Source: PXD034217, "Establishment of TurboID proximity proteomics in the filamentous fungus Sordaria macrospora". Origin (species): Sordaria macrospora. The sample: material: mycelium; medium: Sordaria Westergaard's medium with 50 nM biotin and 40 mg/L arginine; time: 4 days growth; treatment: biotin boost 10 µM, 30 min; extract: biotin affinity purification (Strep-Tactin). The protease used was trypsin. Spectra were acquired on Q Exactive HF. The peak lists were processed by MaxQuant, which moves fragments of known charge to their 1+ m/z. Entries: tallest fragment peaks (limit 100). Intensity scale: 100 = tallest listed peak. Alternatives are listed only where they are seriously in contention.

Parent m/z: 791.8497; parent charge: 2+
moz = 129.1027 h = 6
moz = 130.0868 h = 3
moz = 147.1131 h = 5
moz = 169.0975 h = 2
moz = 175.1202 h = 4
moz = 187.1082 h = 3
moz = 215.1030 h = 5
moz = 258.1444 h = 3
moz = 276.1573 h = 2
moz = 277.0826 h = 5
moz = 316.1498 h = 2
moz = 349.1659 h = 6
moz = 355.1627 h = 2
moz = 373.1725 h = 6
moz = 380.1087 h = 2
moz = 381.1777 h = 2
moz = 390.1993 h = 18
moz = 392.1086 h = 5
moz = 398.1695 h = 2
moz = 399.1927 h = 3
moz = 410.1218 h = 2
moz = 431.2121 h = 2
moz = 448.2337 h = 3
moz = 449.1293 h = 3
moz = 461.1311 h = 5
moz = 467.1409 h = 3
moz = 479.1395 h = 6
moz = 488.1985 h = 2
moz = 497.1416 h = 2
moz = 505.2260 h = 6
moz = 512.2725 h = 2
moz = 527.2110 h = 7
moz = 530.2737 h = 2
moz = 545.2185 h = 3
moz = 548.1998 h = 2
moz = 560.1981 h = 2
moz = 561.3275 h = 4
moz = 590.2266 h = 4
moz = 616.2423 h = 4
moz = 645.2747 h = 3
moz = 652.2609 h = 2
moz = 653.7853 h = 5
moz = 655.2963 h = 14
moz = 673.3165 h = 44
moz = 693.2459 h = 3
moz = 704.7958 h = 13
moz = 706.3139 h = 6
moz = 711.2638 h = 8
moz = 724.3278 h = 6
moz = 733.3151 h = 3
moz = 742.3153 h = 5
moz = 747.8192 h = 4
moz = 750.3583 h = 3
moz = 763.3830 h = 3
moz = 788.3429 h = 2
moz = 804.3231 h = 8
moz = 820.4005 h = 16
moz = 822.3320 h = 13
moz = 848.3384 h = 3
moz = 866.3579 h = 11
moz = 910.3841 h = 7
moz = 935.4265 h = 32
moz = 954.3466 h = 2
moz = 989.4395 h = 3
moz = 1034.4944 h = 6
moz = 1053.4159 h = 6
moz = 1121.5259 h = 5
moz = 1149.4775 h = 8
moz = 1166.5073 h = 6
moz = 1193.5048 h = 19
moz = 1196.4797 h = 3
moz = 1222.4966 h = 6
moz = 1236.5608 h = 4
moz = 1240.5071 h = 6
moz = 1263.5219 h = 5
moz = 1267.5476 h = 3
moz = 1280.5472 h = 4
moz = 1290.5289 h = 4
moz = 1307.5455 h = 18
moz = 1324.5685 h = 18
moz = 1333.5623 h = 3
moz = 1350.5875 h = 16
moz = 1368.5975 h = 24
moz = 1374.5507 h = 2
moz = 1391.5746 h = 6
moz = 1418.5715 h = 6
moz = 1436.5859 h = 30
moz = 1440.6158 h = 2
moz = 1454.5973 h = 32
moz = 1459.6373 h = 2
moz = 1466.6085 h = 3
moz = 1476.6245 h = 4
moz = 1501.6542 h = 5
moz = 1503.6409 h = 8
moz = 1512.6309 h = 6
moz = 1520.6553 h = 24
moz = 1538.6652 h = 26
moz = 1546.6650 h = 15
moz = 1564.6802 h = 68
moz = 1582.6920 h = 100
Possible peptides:
1) VDTTLVQDPADNEK + a calcium ion in place of two protons (+37.947 Da) (site open): very likely
Protein match: Uncharacterized protein (SMACR_01282, A0A8S8ZXI4)
Location: 625-638
Species: Sordaria macrospora
Assignments: 129.10 [y1-H2O], 130.09 [y1-NH3], 147.11 [y1], 187.11 [a2], 215.10 [b2], 258.14 [y2-H2O], 276.16 [y2], 316.15 [b3], 373.17 [y3-NH3], 390.20 [y3], 398.17 [int PADN], 431.21 [int DTTL], 488.20 [y4-NH3], 505.23 [y4], 512.27 [b5-H2O], 527.21 [y9(2+)], 673.32 [y6], 733.32 [y13-H2O(2+)], 742.32 [y13(2+)], 910.38 [b8], 954.35 [y8], 1053.42 [y9], 1149.48 [y10-NH3], 1166.51 [y10], 1193.50 [b11], 1267.55 [y11], 1290.53 [b12-NH3], 1307.55 [b12], 1350.59 [y12-H2O], 1368.60 [y12], 1418.57 [b13-H2O], 1436.59 [b13], 1466.61 [y13-NH3], 1582.69 [precursor]